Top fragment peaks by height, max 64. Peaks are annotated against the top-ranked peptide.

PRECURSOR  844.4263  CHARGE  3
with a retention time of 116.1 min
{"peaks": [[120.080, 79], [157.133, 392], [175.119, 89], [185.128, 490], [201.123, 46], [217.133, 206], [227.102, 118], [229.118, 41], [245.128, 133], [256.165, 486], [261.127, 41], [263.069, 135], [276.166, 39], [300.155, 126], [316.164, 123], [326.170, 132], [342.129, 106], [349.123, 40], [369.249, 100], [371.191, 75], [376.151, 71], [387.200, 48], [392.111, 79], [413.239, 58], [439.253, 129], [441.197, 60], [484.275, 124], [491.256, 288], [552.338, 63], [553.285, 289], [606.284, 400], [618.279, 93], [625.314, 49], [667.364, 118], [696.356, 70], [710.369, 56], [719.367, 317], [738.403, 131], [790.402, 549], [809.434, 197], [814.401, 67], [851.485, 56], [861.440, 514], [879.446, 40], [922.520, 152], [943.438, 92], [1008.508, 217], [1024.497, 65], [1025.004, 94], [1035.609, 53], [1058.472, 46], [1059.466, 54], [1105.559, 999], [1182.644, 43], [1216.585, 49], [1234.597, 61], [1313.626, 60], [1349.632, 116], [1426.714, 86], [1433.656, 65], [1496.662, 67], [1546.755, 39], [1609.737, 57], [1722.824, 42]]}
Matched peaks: 175.119 [y1 +R], 276.166 [y2 +T], 491.256 [y4 +SQ], 606.284 [y5 +D], 719.367 [y6 +L], 790.402 [y7 +A], 861.440 [y8 +A], 1008.508 [y9 +F], 1105.559 [y10 +P], 553.285 [y10++], 1234.597 [y11 +E], 1349.632 [y12 +D], 1496.662 [y13 +M(ox)], 1609.737 [y14 +L], 1722.824 [y15 +L], 1024.497 [y18++ +PEV], 185.128 [b2 +AL], 256.165 [b3 +A], 369.249 [b4 +I], 484.275 [b5 +D], 710.369 [b7 +PE], 809.434 [b8 +V], 922.520 [b9 +L], 1035.609 [b10 +L], 1182.644 [b11 +M(ox)], 1426.714 [b13 +DE], 387.200 [y3-NH3], 1216.585 [y11-H2O], 157.133 [a2], 201.123 [internal ID-CO], 217.133 [internal PF-CO], 227.102 [internal PE], 229.118 [internal ID], 245.128 [internal PF], 261.127 [internal LM(ox)], 263.069 [internal M(ox)D], 300.155 [internal AID], 316.164 [internal PFA], 326.170 [internal IDP], 342.129 [internal DPE], 371.191 [internal AALD], 376.151 [internal LM(ox)D], 392.111 [internal M(ox)DE], 413.239 [internal LAID], 439.253 [internal PEVL], 441.197 [internal DPEV], 552.338 [internal PEVLL], 120.080 [immonium F], 1025.004 [y18++ 13C]
Possible peptides:
1) ALAIDPEVLLM(ox)DEPFAALDSQTR [near certain]
Modifications: oxidation on M11
Molecular formula: C111H179N27O38S
Calculated mass: 2530.2625 Da
Matched intensity: 89%
Bonds covered: 19 of 22
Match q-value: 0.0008
From protein: ABC uptake transporter, ATP-binding protein (NVIE_025900, A0A060HTU7)
Taxon: Nitrososphaera viennensis
Order not shown by the fragments: A1-L2, P6-E7, S20-Q21

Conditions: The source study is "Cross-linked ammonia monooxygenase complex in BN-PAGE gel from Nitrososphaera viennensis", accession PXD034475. The biological source of the sample is Nitrososphaera viennensis EN76. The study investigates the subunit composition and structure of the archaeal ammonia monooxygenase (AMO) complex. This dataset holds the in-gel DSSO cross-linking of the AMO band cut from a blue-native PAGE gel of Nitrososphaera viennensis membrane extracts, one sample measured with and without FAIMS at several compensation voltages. Conditions of this sample: strain: EN76; material: membrane protein complex (ammonia monooxygenase band); treatment: DSSO cross-linking; medium: freshwater medium with ammonium chloride and pyruvate, continuous culture; extract: DDM membrane extract, BN-PAGE band 7. Digested with trypsin. Tandem mass spectra were obtained on Q Exactive HF by means of HCD fragmentation.